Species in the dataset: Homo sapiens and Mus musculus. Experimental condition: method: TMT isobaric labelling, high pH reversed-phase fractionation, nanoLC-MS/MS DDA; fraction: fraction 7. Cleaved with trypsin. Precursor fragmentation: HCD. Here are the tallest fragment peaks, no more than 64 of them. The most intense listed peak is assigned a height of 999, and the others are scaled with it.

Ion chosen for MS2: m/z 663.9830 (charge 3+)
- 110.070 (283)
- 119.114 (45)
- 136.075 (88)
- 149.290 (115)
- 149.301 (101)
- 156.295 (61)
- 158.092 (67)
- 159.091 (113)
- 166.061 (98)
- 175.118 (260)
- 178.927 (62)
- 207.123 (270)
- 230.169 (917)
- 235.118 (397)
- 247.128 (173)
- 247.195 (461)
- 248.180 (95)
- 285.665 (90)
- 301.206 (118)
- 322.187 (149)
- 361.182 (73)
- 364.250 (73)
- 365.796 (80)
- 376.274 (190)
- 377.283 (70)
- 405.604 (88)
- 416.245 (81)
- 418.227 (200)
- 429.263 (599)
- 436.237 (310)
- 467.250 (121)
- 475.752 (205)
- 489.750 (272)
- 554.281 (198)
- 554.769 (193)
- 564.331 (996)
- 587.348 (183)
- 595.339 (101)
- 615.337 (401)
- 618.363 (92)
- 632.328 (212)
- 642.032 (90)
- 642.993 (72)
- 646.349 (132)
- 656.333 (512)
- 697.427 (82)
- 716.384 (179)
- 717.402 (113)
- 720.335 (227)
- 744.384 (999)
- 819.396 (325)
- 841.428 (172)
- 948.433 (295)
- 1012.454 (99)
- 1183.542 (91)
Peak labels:
ion	m/z
Imm-H	110.070
Imm-Y	136.075
y(1)-NH3	158.092
Imm-W	159.091
y(1)	175.118
whole tag	230.169
b(1)	301.206
b(2)	429.263
b(6)++	489.750
b(7)++	554.281
a(3)	587.348
b(3)	615.337
y(6)-CH4SO	656.333
a(4)	716.384
y(6)	720.335
b(4)	744.384
y(7)-CH4SO	819.396
b(5)	841.428
y(8)-CH4SO	948.433
y(8)	1012.454
Best hit: [TMT6plex]-AQWEPHEYPATM[Oxidation]ER
Estimated probability: 0.99
PTMs: a TMT 6/10/11-plex tag on the N-terminus and oxidation on M12; Elemental formula: C85[13C]4H129N22[15N]O27S; Calculated mass: 1988.9254 Da; Precursor error: +0.9 ppm; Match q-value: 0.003; Source protein: WD repeat-containing protein 81 (Wdr81, Q5ND34); Stretches of unproven order: P9-E13